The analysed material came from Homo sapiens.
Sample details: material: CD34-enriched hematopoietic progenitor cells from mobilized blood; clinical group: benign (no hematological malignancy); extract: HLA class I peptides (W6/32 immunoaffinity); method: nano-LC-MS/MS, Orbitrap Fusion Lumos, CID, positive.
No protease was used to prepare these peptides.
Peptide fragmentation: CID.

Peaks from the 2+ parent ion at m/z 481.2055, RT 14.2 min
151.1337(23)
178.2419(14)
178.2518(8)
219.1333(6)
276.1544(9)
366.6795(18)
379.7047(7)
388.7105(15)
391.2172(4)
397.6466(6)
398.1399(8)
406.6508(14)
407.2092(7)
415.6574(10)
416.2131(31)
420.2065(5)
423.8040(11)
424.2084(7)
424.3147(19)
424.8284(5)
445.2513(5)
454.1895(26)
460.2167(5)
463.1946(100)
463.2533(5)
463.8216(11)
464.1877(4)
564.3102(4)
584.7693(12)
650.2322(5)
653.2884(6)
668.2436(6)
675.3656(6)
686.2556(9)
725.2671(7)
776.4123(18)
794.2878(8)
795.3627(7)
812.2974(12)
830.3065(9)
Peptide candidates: {"EHM[Oxidation]QGSGSL": "firm, 99%"}
Precursor error: -0.7 ppm
Explained intensity: 18%
Cleavages seen: 4 of 8
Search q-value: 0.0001
Protein: E3 ubiquitin-protein ligase RNF213 (RNF213, Q63HN8)
Position in protein: 3900-3908
Observed mass: 960.396 Da
Assignments: 219.1333 y2; 276.1544 y3; 406.6508 b8-H2O++; 415.6574 b8++; 420.2065 y5; 668.2436 b6-H2O; 686.2556 b6; 725.2671 b7-H2O; 812.2974 b8-H2O; 830.3065 b8